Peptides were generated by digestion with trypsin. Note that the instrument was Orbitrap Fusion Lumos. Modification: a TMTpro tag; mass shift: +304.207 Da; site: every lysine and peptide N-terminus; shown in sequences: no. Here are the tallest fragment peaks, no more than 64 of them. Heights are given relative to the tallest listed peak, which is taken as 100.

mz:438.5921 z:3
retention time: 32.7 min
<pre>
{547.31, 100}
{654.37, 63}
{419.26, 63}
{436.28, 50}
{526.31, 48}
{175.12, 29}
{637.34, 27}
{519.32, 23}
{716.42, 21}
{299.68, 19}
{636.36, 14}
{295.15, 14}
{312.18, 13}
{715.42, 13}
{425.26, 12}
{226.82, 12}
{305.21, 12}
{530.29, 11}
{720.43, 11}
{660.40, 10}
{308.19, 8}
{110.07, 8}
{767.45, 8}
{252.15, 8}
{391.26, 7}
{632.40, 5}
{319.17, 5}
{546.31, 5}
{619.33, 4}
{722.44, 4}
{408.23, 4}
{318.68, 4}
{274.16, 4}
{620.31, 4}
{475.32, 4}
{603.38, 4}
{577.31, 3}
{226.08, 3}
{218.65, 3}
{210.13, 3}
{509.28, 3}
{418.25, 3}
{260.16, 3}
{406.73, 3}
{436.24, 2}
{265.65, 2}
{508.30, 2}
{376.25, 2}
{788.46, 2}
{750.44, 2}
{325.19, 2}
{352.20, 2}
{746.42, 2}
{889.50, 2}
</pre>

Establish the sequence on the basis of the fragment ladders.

Precursor: m/z 438.5921; charge: 3+; neutral mass: 1312.754 Da.

y-ion series, C-terminus onward, starting at 19.018 (water plus a proton):
y1 175.12: +156.10 = R
y2 312.18: +137.06 = H
y3 425.26: +113.08 = L/I
y4 526.31: +101.05 = T
y5 654.37: +128.06 = Q
y6 767.45: +113.08 = L/I
Difference between MH+ and the last y ion: 546.31 = tentatively N + Q, after taking off the terminal +304.21, order unknown

b ions: N-terminus first, starting mass one proton (1.007):
b1 419.26: +418.25 = N with the terminal +304.21
b2 547.31: +128.05 = Q
b3 660.40: +113.09 = L/I
b4 788.46: +128.06 = Q
b5 889.50: +101.04 = T
Between the last b ion and the whole peptide (MH+ - H2O): 406.25 = an unread stretch

Match = NQIQTIHR, mass (calc.) = 1312.754 Da. These steps cannot tell L from I.

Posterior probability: 0.99
Ions assigned:
- Imm-H, 110.07
- y1, 175.12
- y2-NH3, 295.15
- cleaved tag, 305.21
- y2, 312.18
- y5-H2O++, 318.68
- y5-NH3++, 319.17
- int(TIH), 352.20
- a1, 391.26
- y3-NH3, 408.23
- b1, 419.26
- y3, 425.26
- y4-H2O, 508.30
- y4-NH3, 509.28
- a2, 519.32
- y4, 526.31
- b2-NH3, 530.29
- b2, 547.31
- a3, 632.40
- y5-H2O, 636.36
- y5-NH3, 637.34
- y5, 654.37
- b3, 660.40
- y6, 767.45
- b4, 788.46
- b5, 889.50